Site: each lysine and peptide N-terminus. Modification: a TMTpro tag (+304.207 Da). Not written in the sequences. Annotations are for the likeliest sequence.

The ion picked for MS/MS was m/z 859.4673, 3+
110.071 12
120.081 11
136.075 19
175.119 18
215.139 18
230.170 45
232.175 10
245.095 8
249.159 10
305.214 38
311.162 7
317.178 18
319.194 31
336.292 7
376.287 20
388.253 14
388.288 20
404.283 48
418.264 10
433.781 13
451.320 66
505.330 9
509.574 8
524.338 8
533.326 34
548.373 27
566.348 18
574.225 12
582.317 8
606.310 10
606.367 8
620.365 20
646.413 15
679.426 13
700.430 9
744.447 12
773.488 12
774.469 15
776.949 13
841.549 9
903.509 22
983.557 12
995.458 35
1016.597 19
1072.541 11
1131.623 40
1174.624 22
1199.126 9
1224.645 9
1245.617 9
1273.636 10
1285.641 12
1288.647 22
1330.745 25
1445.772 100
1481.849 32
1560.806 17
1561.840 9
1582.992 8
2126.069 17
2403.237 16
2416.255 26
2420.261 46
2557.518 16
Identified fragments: 120.081 = imm. F | 136.075 = imm. Y | 305.214 = tag ion | 376.287 = a1 | 404.283 = b1 | 451.320 = y1 | 505.330 = a2 | 533.326 = b2 | 566.348 = y2 | 646.413 = b3 | 679.426 = y3 | 774.469 = b4 | 903.509 = b5 | 1016.597 = b6 | 1131.623 = b7 | 1330.745 = y8 | 1445.772 = y9 | 1560.806 = y10 | 2126.069 = b15
Potential peptides:
#1 VELQELN(+0.98)DRFANYIDK (confidence 99%)
PTMs: deamidation on N7 | Bond coverage: 11 of 15 | Protein's organism: Mus musculus | Measured neutral mass: 2575.380 Da | Stretches of unproven order: R9-Y13

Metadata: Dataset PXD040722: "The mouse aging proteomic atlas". The sample was prepared from Mus musculus. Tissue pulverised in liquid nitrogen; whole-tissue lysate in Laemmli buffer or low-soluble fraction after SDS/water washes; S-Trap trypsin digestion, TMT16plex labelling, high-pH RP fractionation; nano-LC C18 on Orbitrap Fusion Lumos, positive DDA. Protein digestion was performed with trypsin. The experiment used Orbitrap Fusion Lumos as its mass spectrometer.